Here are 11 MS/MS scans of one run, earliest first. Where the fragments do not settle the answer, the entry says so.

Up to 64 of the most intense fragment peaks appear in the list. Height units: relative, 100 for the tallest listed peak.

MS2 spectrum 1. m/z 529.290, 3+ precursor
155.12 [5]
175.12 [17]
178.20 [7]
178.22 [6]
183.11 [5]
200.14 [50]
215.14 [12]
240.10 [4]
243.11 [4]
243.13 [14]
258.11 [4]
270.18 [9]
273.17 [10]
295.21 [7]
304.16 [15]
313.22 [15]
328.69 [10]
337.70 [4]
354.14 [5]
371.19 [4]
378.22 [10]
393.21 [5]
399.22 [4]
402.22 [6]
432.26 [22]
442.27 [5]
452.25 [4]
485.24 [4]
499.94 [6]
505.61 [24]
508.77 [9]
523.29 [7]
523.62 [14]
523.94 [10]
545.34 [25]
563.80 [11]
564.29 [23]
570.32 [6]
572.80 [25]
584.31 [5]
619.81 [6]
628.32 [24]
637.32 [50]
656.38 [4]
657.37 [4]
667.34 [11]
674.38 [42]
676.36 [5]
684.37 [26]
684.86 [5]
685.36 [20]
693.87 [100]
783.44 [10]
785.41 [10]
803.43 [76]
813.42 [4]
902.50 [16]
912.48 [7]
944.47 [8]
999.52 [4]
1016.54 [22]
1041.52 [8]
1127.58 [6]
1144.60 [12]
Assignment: AKIEQNVEELKER (confidence 99%)
Fragment ions: [(175.12, "y1"), (183.11, "b2-NH3"), (200.14, "b2"), (215.14, "internal-IE-CO"), (240.10, "internal-EQ-H2O"), (243.11, "internal-QN"), (243.13, "internal-IE"), (258.11, "internal-EQ"), (273.17, "y4^2"), (295.21, "b3-H2O"), (304.16, "y2"), (313.22, "b3"), (328.69, "y5-H2O^2"), (337.70, "y5^2"), (371.19, "internal-IEQ"), (393.21, "y6-H2O^2"), (402.22, "y6^2"), (432.26, "y3"), (442.27, "b4"), (485.24, "internal-IEQN"), (505.61, "y12^3"), (508.77, "y8^2"), (523.29, "parent-H2O^3"), (523.62, "parent-NH3^3"), (545.34, "y4"), (563.80, "y9-H2O^2"), (564.29, "y9-NH3^2"), (570.32, "b5"), (572.80, "y9^2"), (628.32, "y10-H2O^2"), (637.32, "y10^2"), (656.38, "y5-H2O"), (667.34, "b6-NH3"), (674.38, "y5"), (684.37, "b6"), (684.86, "y11-H2O^2"), (693.87, "y11^2"), (783.44, "b7"), (785.41, "y6-H2O"), (803.43, "y6"), (902.50, "y7"), (912.48, "b8"), (1016.54, "y8"), (1041.52, "b9"), (1127.58, "y9-NH3"), (1144.60, "y9")]

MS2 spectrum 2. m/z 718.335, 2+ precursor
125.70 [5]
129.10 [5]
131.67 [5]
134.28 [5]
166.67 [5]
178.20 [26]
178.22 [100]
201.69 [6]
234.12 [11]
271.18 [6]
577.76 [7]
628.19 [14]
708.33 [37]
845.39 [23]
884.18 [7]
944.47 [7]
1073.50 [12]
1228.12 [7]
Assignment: NFTEVHPEYGSR (confidence 90%)
Fragment ions: [(234.12, "a2"), (708.33, "y6"), (845.39, "y7"), (944.47, "y8"), (1073.50, "y9")]

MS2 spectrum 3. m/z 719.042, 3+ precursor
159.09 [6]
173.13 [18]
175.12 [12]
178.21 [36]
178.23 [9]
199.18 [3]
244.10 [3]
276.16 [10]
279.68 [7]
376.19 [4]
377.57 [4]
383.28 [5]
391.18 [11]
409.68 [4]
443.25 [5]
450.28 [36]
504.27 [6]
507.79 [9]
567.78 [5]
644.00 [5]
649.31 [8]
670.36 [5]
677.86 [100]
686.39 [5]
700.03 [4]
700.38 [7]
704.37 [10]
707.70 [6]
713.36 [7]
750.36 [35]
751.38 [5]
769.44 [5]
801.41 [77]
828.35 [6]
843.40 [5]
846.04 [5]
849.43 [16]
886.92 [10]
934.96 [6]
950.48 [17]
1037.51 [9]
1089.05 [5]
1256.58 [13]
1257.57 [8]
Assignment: IIRSSEDPNEDIVERNIR (confidence 90%)
Fragment ions: [(175.12, "y1"), (199.18, "a2"), (244.10, "internal-NE"), (279.68, "y4^2"), (383.28, "b3"), (450.28, "y7^2"), (507.79, "y8^2"), (670.36, "y5-NH3"), (677.86, "y11^2"), (686.39, "b6"), (713.36, "parent-NH3^3"), (769.44, "y6-NH3"), (801.41, "b7"), (843.40, "y14^2"), (886.92, "y15^2"), (1256.58, "b11")]
Likely also present: MDGPSTVTC(+57.02)INSR [z=2] - y3 376.19, y5 649.31, y6 750.36, y7 849.43, y8 950.48, y9 1037.51

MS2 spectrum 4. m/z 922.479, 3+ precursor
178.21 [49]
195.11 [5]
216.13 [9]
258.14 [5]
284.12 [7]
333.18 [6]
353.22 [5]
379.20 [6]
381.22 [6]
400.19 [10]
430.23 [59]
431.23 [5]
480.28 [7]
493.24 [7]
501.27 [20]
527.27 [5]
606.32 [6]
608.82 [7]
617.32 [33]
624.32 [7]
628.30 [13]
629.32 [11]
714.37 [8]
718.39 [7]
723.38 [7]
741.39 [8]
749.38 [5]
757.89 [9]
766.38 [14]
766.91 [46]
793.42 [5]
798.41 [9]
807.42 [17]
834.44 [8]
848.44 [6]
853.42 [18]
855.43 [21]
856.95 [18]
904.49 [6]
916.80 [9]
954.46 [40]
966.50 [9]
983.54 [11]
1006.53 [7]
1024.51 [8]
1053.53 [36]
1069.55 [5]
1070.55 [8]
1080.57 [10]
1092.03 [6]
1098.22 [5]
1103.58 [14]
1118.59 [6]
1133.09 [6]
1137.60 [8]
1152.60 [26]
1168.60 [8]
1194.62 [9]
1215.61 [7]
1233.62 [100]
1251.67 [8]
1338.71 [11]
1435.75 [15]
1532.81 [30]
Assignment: YSKNILDRQDPPSVVVTSHQAPGEK (confidence 99%)
Fragment ions: [(195.11, "internal-PP"), (216.13, "internal-SK"), (258.14, "y2-H2O"), (284.12, "internal-PGE"), (333.18, "y3"), (379.20, "b3"), (381.22, "internal-PPSV"), (400.19, "internal-DRQ"), (430.23, "y4"), (480.28, "internal-PPSVV"), (493.24, "b4"), (501.27, "y5"), (527.27, "y10^2"), (606.32, "b5"), (617.32, "b10^2"), (629.32, "y6"), (714.37, "b12^2"), (718.39, "y14^2"), (749.38, "b13-NH3^2"), (757.89, "b13^2"), (766.38, "y7"), (766.91, "y15^2"), (798.41, "b14-H2O^2"), (807.42, "b14^2"), (834.44, "b7"), (848.44, "b15-NH3^2"), (853.42, "y8"), (856.95, "b15^2"), (916.80, "parent-NH3^3"), (954.46, "y9"), (966.50, "y18^2"), (1053.53, "y10"), (1080.57, "y20^2"), (1118.59, "b9"), (1133.09, "b20^2"), (1152.60, "y11"), (1168.60, "b21^2"), (1215.61, "b10-H2O"), (1233.62, "b10"), (1251.67, "y12"), (1338.71, "y13"), (1435.75, "y14"), (1532.81, "y15")]

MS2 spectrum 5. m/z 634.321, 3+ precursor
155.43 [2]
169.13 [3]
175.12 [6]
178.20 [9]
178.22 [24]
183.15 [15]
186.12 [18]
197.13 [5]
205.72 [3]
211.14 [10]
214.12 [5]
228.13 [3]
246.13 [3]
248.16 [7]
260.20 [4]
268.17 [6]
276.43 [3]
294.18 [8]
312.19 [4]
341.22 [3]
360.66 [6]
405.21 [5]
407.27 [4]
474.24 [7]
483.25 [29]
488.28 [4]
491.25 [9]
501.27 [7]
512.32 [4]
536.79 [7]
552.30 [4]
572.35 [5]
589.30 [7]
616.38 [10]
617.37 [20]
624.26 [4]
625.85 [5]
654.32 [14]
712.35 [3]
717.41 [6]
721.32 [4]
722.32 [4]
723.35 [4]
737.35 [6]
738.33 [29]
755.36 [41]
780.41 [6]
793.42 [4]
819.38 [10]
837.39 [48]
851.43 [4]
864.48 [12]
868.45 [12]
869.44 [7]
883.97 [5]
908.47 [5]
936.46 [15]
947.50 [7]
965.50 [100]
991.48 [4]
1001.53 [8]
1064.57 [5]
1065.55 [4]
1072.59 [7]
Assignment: NKC(+57.02)YTAVVPLTYGGETK (confidence 99%)
Fragment ions: [(169.13, "internal-VP-CO"), (183.15, "internal-PL-CO"), (197.13, "internal-VP"), (211.14, "internal-PL"), (246.13, "y5^2"), (248.16, "y2"), (294.18, "internal-PLT-H2O"), (312.19, "internal-PLT"), (360.66, "b6-H2O^2"), (474.24, "y9-H2O^2"), (483.25, "y9^2"), (491.25, "y5"), (589.30, "internal-PLTYGG"), (654.32, "y6"), (737.35, "y7-H2O"), (738.33, "b6"), (755.36, "y7"), (819.38, "b7-H2O"), (837.39, "b7"), (868.45, "y8"), (908.47, "a8"), (936.46, "b8"), (965.50, "y9"), (1064.57, "y10")]

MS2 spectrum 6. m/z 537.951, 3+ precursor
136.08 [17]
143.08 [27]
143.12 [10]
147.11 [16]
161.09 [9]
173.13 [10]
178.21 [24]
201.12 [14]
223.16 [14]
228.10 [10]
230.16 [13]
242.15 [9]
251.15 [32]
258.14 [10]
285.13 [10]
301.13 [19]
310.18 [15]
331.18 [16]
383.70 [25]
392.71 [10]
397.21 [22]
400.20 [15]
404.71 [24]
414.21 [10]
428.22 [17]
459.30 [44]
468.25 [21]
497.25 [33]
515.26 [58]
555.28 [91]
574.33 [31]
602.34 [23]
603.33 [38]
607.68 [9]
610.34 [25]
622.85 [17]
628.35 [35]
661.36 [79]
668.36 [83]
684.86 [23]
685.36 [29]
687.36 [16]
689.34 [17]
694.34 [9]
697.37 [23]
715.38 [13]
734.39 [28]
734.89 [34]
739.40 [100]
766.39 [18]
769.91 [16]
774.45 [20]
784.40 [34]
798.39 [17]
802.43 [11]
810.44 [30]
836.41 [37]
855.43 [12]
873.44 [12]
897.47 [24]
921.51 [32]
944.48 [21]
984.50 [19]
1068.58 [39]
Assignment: HIYTISSAALSASYK (confidence 99%)
Fragment ions: [(136.08, "immonium Y"), (147.11, "y1"), (173.13, "internal-IS-CO"), (201.12, "internal-IS"), (223.16, "a2"), (251.15, "b2"), (310.18, "y2"), (392.71, "b7-H2O^2"), (397.21, "y3"), (414.21, "b3"), (428.22, "b8-H2O^2"), (468.25, "y4"), (497.25, "b4-H2O"), (515.26, "b4"), (555.28, "y5"), (610.34, "b5-H2O"), (628.35, "b5"), (668.36, "y6"), (697.37, "b6-H2O"), (715.38, "b6"), (739.40, "y7"), (784.40, "b7-H2O"), (810.44, "y8"), (873.44, "b8"), (897.47, "y9"), (944.48, "b9"), (984.50, "y10")]
Likely also present: AAVYHFFISDGVRK [z=3] - b2 143.08, b3 242.15, y4 459.30, y5 574.33, y6 661.36, b6 689.34, y7 774.45, b7 836.41, y8 921.51, y9 1068.58

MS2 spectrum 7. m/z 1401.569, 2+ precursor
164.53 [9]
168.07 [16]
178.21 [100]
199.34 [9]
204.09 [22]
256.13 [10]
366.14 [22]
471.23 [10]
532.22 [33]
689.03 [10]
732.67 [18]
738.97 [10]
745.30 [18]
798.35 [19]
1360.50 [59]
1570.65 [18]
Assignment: SC(+57.02)VNAIPDQC(+57.02)SPLPC(+57.02)NEDGYMSC(+57.02)K (confidence 60%)
Fragment ions: [(532.22, "b5"), (745.30, "y6"), (1360.50, "y11"), (1570.65, "y13")]

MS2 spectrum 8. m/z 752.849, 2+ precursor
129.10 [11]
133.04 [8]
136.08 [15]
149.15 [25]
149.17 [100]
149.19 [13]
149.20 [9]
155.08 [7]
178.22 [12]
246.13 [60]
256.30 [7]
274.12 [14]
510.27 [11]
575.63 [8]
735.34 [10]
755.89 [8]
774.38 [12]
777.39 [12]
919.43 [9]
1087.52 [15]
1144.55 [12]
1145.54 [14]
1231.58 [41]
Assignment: C(+57.02)ISGPAFFYTGER (confidence 90%)
Fragment ions: [(133.04, "a1"), (136.08, "immonium Y"), (155.08, "internal-GP"), (246.13, "a2"), (274.12, "b2"), (919.43, "y7"), (1087.52, "y9"), (1144.55, "y10"), (1231.58, "y11")]

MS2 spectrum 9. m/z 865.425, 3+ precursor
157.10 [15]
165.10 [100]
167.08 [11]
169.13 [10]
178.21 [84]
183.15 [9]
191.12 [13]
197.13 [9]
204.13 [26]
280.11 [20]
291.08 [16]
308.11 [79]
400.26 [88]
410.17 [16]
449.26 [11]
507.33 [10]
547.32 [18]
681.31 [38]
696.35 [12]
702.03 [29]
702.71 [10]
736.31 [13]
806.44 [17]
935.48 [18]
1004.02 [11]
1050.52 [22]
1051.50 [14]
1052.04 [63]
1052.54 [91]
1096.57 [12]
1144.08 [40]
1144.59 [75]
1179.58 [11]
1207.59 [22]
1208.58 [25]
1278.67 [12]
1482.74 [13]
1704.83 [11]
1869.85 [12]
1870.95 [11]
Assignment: FC(+57.02)PSPPALKDGFVQDEGTTFPVGK (confidence 90%)
Fragment ions: [(204.13, "y2"), (280.11, "a2"), (308.11, "b2"), (400.26, "y4"), (547.32, "y5"), (806.44, "y8"), (935.48, "y9"), (1052.04, "y20^2"), (1052.54, "y20^2 iso1"), (1144.08, "y22^2"), (1144.59, "y22^2 iso1")]

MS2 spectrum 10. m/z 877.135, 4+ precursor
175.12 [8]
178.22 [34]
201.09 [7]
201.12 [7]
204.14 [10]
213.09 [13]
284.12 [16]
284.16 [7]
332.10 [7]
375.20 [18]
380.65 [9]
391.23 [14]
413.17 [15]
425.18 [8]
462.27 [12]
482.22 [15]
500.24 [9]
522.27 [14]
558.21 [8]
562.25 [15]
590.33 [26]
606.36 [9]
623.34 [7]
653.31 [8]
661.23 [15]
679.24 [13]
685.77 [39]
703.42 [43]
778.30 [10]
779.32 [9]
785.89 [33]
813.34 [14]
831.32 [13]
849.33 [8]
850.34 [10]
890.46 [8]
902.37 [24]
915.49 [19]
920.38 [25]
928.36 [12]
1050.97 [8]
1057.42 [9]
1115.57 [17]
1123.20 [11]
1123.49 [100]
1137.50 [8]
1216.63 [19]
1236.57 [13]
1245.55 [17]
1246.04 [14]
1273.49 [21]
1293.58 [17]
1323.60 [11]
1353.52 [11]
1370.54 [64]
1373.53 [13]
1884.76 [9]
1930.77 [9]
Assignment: C(+57.02)SGTEGSVAAPPPVAQLPDAETPSEEDC(+57.02)MFGNGK (confidence 90%)
Fragment ions: [(204.14, "y2"), (284.12, "internal-PDA"), (375.20, "y4"), (391.23, "internal-PPPV"), (413.17, "internal-PDAE"), (462.27, "internal-PPPVA"), (522.27, "y5"), (558.21, "internal-PSEED"), (590.33, "internal-PPPVAQ"), (606.36, "internal-PPVAQL"), (653.31, "y6"), (661.23, "b7-H2O"), (679.24, "b7"), (685.77, "y12^2"), (778.30, "b8"), (813.34, "y7"), (831.32, "b9-H2O"), (849.33, "b9"), (902.37, "b10-H2O"), (920.38, "b10"), (928.36, "y8"), (1057.42, "y9"), (1273.49, "y11"), (1293.58, "y24^2"), (1353.52, "y12-NH3"), (1370.54, "y12")]

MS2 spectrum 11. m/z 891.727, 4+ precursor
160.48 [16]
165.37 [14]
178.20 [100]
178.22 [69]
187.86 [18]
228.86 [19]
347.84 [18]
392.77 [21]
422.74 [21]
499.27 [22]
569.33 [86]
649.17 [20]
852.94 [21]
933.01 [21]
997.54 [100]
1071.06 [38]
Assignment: AVHKAVLTIDEKGTEAAGAMFLEAIPMSIPPEVK (confidence 60%)
Fragment ions: [(499.27, "y9^2"), (569.33, "y5"), (997.54, "y9"), (1071.06, "b21^2")]

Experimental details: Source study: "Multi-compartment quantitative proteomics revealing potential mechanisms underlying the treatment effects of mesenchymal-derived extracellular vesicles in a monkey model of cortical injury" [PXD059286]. The sample under study is from Macaca mulatta. Sample conditions: material: depleted plasma; health: cortical injury of primary motor cortex; time: 14 days after injury (before second infusion). For digestion, trypsin was used. The measurements used Orbitrap Fusion Lumos as the mass spectrometer and HCD for fragmentation.